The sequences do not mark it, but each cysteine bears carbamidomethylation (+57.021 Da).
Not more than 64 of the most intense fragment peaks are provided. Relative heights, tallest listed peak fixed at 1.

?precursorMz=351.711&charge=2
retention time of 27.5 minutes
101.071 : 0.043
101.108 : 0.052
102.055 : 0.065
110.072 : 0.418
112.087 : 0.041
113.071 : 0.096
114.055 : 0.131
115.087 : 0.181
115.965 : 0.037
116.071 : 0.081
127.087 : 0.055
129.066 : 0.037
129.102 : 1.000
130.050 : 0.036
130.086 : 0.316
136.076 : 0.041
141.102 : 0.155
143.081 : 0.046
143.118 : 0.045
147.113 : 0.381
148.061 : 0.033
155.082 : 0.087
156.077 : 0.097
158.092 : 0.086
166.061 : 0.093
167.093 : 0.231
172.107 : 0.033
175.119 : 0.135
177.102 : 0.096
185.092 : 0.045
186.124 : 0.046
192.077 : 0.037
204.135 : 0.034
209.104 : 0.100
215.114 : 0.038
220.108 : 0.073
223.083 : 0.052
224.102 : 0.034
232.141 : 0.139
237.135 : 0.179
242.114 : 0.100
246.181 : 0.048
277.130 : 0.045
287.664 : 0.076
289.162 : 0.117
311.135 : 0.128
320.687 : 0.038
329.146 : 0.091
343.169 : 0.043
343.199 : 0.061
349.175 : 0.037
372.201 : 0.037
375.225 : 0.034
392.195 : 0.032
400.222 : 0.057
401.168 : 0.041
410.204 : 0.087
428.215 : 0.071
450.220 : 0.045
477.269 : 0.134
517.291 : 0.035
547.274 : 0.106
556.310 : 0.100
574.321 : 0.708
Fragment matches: 147.113 [y1 +K]; 246.181 [y2 +V]; 477.269 [y5 +GSS]; 574.321 [y6 +P]; 287.664 [y6++]; 556.310 [b6]; 129.102 [y1-H2O]; 130.086 [y1-NH3]; 101.108 [a1]; 343.199 [prec-NH3++]; 224.102 [int(PGS-H2O)]; 242.114 [int(PGS)]; 329.146 [int(PGSS)]; 428.215 [int(PGSSV)]
First choice: KPGSSVK (95%)
Modifications: none
Molecular formula: C30H55N9O10
Theoretical neutral mass: 701.4072 Da
Bonds covered: 4 of 6
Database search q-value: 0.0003
Observed mass: 701.407 Da
Order not fixed by the main ion series: G3-S5

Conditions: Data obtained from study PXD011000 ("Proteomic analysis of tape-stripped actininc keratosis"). Biological source: Homo sapiens. Experimental condition: material: skin stratum corneum (tape strip); clinical group: actinic keratosis lesion. enzyme=trypsin. Spectra from Q Exactive, fragmentation method HCD.